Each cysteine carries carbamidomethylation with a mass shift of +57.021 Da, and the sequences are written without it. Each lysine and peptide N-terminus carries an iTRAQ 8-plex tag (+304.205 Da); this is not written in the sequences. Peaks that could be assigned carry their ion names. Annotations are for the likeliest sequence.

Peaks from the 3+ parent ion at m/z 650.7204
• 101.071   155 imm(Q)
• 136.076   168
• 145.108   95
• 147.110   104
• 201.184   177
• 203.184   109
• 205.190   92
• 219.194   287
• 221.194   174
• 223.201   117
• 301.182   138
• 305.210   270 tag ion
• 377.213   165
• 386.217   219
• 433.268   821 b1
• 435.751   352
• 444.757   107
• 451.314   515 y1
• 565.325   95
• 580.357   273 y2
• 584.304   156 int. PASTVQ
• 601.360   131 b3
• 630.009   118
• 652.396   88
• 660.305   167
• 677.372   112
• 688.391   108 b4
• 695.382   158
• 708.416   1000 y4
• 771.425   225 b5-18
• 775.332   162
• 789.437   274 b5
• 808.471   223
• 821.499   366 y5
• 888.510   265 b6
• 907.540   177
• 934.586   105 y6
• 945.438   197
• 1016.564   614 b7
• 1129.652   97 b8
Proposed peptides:
1. QPASTVQILGAEK (firm)
Formula: C72[13C]14H148N22[15N]2O26; Monoisotopic mass: 1949.1407 Da; Precursor mass error: -0.7 ppm; Explained intensity: 59%; Bond coverage: 10 of 12; Protein: Nop domain-containing protein (PHATRDRAFT_19552, B7FW92); Species: Phaeodactylum tricornutum; Order taken from the database: P2-A3, G10-A11

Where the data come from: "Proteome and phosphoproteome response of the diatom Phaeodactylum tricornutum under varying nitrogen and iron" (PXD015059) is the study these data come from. Species of origin: Phaeodactylum tricornutum. Conditions of this sample: material: cells. Digested with trypsin. Measurements were performed with LTQ Orbitrap Velos as the instrument.